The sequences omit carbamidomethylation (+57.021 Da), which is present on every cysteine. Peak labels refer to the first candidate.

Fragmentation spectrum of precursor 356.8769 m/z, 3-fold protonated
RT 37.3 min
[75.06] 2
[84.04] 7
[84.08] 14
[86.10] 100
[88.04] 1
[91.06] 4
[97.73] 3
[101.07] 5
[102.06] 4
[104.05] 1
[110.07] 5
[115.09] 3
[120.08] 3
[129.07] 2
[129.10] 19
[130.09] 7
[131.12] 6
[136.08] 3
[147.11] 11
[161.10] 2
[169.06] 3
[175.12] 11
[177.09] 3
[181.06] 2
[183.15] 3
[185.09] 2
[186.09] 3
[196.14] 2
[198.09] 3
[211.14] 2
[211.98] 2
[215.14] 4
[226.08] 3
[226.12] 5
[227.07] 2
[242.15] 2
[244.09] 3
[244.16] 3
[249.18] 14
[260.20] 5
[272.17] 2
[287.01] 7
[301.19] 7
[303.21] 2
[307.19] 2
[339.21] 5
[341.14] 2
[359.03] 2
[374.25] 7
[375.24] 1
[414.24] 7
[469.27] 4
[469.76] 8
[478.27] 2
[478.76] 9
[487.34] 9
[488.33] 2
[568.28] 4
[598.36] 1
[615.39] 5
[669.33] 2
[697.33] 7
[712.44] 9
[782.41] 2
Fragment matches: 175.12 y1 +R, 303.21 y2 +K, 374.25 y3 +A, 487.34 y4 +L, 615.39 y5 +Q, 712.44 y6 +P, 414.24 y7^2+ +D, 478.27 y8^2+ +Q, 242.15 b2 +IQ, 598.36 y5-17, 469.27 y8-18^2+, 469.76 y8-17^2+, 226.12 PQ internal, 244.09 QD internal, 341.14 QDP internal, 84.04 immonium Q-17, 84.08 immonium K-17, 86.10 immonium L/I, 88.04 immonium D, 101.07 immonium Q
Proposed peptide: IQDPQLAKR
Probability: 99%
Also possible: none in contention
Modifications: none
Monoisotopic mass: 1067.6087 Da
Cleavages seen: 8 of 8
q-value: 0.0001
Protein match: Hulk, isoform F (hlk, E1JGY6)
Taxon: Drosophila melanogaster
Measured neutral mass: 1067.609 Da
Order not shown by the fragments: none

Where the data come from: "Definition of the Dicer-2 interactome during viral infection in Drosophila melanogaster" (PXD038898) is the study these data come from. The sample originates from Drosophila melanogaster. The study maps in vivo protein partners of Dicer-2 in adult fruit flies by anti-GFP immunoprecipitation and mass spectrometry. Dicer-2 null flies complemented with wild-type, helicase-mutant or RNase III-mutant GFP::Dicer-2 were compared with control lines (wild-type and GFP-expressing) after mock (TRIS) or Drosophila C virus injection, in triplicate. Whole flies lysed, anti-GFP immunoprecipitation (uMACS), methanol/ammonium acetate precipitation, reduction-alkylation, trypsin digestion; nanoLC C18 reversed-phase, Q Exactive Plus, positive mode DDA, HCD; spectral counting. Sample details: material: whole adult flies; extract: anti-GFP immunoprecipitate. Digestion of the proteins employed trypsin.